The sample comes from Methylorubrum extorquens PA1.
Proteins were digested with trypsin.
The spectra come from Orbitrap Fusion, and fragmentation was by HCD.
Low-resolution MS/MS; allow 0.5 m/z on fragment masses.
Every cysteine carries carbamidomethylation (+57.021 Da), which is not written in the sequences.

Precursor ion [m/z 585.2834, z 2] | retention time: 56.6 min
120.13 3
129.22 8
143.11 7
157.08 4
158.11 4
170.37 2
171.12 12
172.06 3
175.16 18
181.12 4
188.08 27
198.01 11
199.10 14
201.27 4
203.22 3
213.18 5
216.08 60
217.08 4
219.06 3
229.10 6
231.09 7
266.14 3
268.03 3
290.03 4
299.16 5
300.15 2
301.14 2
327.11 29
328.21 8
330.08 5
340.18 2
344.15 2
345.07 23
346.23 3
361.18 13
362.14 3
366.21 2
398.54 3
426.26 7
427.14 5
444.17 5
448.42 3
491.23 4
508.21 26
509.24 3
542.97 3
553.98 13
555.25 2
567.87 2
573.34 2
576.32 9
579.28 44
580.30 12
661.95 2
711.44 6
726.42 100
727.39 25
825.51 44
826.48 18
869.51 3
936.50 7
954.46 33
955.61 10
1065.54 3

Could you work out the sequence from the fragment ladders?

The precursor's neutral mass is 1168.552 Da, given m/z 585.2834 and charge 2+.

y series, read from the C-terminus, starting from water plus a proton (19.018):
y1 175.16: +156.14 = R
y(n) 361.18: +186.02 = a gap (could be W, or A + D, or E + G, or S + V, in either order)
y(n) 508.21: +147.03 = F
y(n) 579.28: +71.07 = A
y(n) 726.42: +147.14 = F
y(n) 825.51: +99.09 = V
y(n) 954.46: +128.95 = E
Between the last y ion and the whole peptide (MH+): 215.10 = a gap (could be K/Q + S, or N + T, in either order)

Here is the b series, read from the N-terminus and starting from a proton (1.007):
b2 216.08: +215.07 = a gap (could be K/Q + S, or N + T, in either order)
b3 345.07: +128.99 = E
b4 444.17: +99.10 = V

That gives {215.07}EVFAF{186.02}R; these steps do not settle the rest.

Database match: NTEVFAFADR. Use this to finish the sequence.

The gap of 215.07 is NT, calculated 215.091.
The gap of 186.02 is AD, calculated 186.064.
The whole peptide comes to 1168.551 Da, against 1168.552 measured.

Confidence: firm, 99%
Annotated peaks: 726.42 [y6] | 216.08 [b2] | 825.51 [y7] | 579.28 [y5] | 954.46 [y8] | 327.11 [b3-H2O] | 188.08 [a2] | 508.21 [y4] | 727.39 [y6 13C] | 345.07 [b3] | 826.48 [y7 13C] | 175.16 [y1] | 199.10 [b2-NH3] | 361.18 [y3] | 580.30 [y5 13C] | 198.01 [b2-H2O] | 955.61 [y8 13C] | 576.32 [prec-H2O++] | 426.26 [b4-H2O] | 936.50 [y8-H2O] | 444.17 [b4] | 491.23 [y4-NH3] | 157.08 [y1-H2O] | 509.24 [y4 13C] | 362.14 [y3 13C] | 120.13 [immonium F] | 344.15 [y3-NH3] | 573.34 [b5-H2O]